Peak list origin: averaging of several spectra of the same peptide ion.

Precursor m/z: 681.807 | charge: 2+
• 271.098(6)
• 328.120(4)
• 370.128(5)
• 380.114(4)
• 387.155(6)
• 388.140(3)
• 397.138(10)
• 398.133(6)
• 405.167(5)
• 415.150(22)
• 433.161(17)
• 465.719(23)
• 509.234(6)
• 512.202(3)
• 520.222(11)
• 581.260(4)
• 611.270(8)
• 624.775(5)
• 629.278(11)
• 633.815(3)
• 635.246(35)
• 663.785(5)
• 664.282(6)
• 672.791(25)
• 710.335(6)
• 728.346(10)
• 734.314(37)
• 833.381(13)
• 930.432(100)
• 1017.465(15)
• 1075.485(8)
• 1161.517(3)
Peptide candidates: {"GGSSGSPVVDC[Carbamidomethyl]QGR": 0.99}
Explained intensity: 87% | Stretches of unproven order: S4-G5, C11-R14
Matched peaks:
271.098 → b4-H2O
328.120 → b5-H2O
405.167 → a6
415.150 → b6-H2O
433.161 → b6
465.719 → y8++
509.234 → y9++
512.202 → b7-H2O
520.222 → y4
581.260 → y11++
611.270 → b8-H2O
624.775 → y12++
629.278 → b8
635.246 → y5
672.791 → precursor-H2O++
710.335 → b9-H2O
728.346 → b9
734.314 → y6
833.381 → y7
930.432 → y8
1017.465 → y9
1161.517 → y11

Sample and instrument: This one is from Zea mays. Method used for fragmentation: CID.